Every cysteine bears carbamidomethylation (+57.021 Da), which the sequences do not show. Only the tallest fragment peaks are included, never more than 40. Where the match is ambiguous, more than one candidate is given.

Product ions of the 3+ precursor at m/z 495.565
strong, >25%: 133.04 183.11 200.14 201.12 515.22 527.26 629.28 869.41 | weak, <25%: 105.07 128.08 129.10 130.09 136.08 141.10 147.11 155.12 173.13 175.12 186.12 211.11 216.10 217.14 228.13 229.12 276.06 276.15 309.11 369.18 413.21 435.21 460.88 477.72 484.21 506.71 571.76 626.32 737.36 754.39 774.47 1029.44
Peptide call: NLDLCDQVNHEK
Assignment confidence: very high, 99%
Modifications: only the fixed ones | Calculated mass: 1483.6725 Da | Bond coverage: 10 of 11 | Observed mass: 1483.673 Da | Residues the ladder does not order: N1-L2
Peak annotations: a2 = 200.14 | internal LD-CO = 201.12 | y8^2 = 515.22 | immonium C(cam) = 133.04 | y4 = 527.26 | y10^2 = 629.28 | y7 = 869.41 | b2 = 228.13 | y8 = 1029.44 | y3 = 413.21 | y1 = 147.11 | y5 = 626.32 | y9^2 = 571.76 | y8-NH3^2 = 506.71 | internal LD = 229.12 | y6-NH3 = 737.36 | y7^2 = 435.21 | y1-H2O = 129.10 | internal CD = 276.06 | y6 = 754.39 | y2 = 276.15 | b2-NH3 = 211.11 | y6-NH3^2 = 369.18 | y1-NH3 = 130.09

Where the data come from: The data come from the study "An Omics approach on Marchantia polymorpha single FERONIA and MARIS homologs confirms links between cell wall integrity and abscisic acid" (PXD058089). This one is from Marchantia polymorpha. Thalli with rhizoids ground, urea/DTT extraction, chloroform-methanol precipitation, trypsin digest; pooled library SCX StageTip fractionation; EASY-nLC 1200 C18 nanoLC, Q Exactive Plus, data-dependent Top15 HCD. Experimental condition: run type: fraction series; material: thallus with rhizoids; pooled conditions: Tak-1, Tak-2, Mpfer-1, Mpmri-1; extract: strong cation exchange fractionation; fraction: SCX fraction 6. Enzyme: trypsin. The fragmentation method was HCD, and the measurements were made on Q Exactive Plus.